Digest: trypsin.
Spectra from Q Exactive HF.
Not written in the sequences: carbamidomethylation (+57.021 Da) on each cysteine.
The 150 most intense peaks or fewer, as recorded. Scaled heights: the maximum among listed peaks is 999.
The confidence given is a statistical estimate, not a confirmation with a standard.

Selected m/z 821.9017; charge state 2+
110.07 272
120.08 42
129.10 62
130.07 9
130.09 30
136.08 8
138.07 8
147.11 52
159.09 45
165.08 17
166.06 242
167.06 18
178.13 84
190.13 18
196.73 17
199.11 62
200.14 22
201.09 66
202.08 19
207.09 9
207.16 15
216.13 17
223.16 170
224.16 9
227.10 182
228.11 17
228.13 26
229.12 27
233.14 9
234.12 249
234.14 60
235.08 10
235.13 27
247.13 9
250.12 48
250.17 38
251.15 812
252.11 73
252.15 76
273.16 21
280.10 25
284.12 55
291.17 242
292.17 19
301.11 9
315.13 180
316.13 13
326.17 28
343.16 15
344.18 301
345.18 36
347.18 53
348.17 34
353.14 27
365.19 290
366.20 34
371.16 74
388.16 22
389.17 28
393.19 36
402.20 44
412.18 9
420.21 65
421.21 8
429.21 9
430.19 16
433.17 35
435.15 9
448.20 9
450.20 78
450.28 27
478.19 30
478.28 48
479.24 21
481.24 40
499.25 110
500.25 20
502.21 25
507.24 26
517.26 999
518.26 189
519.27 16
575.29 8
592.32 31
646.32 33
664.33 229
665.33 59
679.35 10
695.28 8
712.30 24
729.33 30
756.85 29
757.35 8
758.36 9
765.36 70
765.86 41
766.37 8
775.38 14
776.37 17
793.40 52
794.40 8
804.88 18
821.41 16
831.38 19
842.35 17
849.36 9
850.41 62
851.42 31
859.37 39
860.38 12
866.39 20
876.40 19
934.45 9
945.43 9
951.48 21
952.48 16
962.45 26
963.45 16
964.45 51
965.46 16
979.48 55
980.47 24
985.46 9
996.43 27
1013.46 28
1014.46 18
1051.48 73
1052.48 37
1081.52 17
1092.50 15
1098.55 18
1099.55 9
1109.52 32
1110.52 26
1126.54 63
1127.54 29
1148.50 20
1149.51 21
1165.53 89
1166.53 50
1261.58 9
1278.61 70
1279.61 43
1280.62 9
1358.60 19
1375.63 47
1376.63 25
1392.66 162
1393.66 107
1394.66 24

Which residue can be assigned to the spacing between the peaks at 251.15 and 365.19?
The gap comes to 114.04. The residue that fits is asparagine (N), residue mass 114.04.

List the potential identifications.
LHNLNSNWFPEGSK (99%)

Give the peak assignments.
110.07 imm(H), 120.08 imm(F), 129.10 y1-H2O, 130.09 y1-NH3, 147.11 y1, 159.09 imm(W), 199.11 int(PE-CO), 200.14 int(NL-CO), 202.08 int(NS), 216.13 y2-H2O, 223.16 a2, 224.16 a2 iso1, 227.10 int(PE), 228.11 int(PE) iso1, 228.13 int(NL), 233.14 b2-H2O, 234.14 y2, 251.15 b2, 252.11 int(HN), 252.15 b2 iso1, 273.16 y3-H2O, 284.12 int(PEG), 291.17 y3, 292.17 y3 iso1, 347.18 b3-H2O, 348.17 b3-NH3, 365.19 b3, 366.20 b3 iso1, 371.16 int(PEGS), 388.16 int(SNW), 402.20 y4-H2O, 420.21 y4, 421.21 y4 iso1, 429.21 int(NLNS), 448.20 int(NWF), 450.28 a4, 478.28 b4, 479.24 int(HNLN), 481.24 b8-H2O++, 499.25 y5-H2O, 500.25 y5-H2O iso1, 502.21 int(NSNW), 517.26 y5, 518.26 y5 iso1, 519.27 y5 iso2, 575.29 b5-NH3, 592.32 b5, 646.32 y6-H2O, 664.33 y6, 665.33 y6 iso1, 679.35 b6, 756.85 y13-NH3++, 757.35 y13-NH3++ iso1, 765.36 y13++, 765.86 y13++ iso1, 766.37 y13++ iso2, 775.38 b7-H2O, 776.37 b7-NH3, 793.40 b7, 794.40 b7 iso1, 850.41 y7, 851.42 y7 iso1, 951.48 a8, 952.48 a8 iso1, 962.45 b8-NH3, 963.45 b8-NH3 iso1, 964.45 y8, 965.46 y8 iso1, 979.48 b8, 1051.48 y9, 1052.48 y9 iso1, 1098.55 a9, 1099.55 a9 iso1, 1109.52 b9-NH3, 1110.52 b9-NH3 iso1, 1126.54 b9, 1127.54 b9 iso1, 1148.50 y10-NH3, 1149.51 y10-NH3 iso1, 1165.53 y10, 1166.53 y10 iso1, 1261.58 y11-NH3, 1278.61 y11, 1279.61 y11 iso1, 1280.62 y11 iso2, 1375.63 y12-NH3, 1376.63 y12-NH3 iso1, 1392.66 y12, 1393.66 y12 iso1, 1394.66 y12 iso2

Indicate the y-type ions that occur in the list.
y1, y2, y3, y4, y5, y6, y7, y8, y9, y10, y11, y12 and y13.

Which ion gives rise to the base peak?
The signal at m/z 517.26 is annotated y5: the last 5 residues (PEGSK), charge 1+.

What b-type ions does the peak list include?
b2, b3, b4, b5, b6, b7, b8 and b9.